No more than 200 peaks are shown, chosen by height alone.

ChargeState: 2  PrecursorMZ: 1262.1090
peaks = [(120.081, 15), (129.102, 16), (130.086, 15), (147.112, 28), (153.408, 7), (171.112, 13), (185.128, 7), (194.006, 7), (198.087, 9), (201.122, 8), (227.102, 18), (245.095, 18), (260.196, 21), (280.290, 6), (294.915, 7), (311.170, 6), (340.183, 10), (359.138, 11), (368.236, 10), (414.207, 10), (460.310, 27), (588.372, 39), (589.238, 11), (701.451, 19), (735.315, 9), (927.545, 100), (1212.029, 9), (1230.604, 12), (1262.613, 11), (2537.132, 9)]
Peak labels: 147.112 -> y1 | 260.196 -> y2 | 460.310 -> y4 | 588.372 -> y6 | 701.451 -> y7 | 927.545 -> y9 | 735.315 -> b7 | 129.102 -> y1-H2O | 130.086 -> y1-NH3 | 589.238 -> b6-H2O | 171.112 -> a2 | 201.122 -> internal TV | 227.102 -> internal PE | 245.095 -> internal PM(+15.99) | 340.183 -> internal PEL | 359.138 -> internal PM(+15.99)GG | 120.081 -> Imm-F
Putative peptide: TPM(+15.99)GGFQGDLNEVSM(+15.99)PELGATVIK - 0.90
Modified residues: oxidation on M3 and oxidation on M15
Theoretical neutral mass: 2522.2033 Da
Precursor error: +0.1 ppm
Matched intensity: 77%
Bond coverage: 7 of 23
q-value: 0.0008
Measured neutral mass: 2522.203 Da
Stretches of unproven order: T1-Q7, G8-M15, P16-E17, G19-A20, T21-V22

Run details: The sample was digested using trypsin. Instrument for these spectra: Q Exactive. Fragment m/z values are singly charged equivalents where a charge could be assigned, and as recorded otherwise.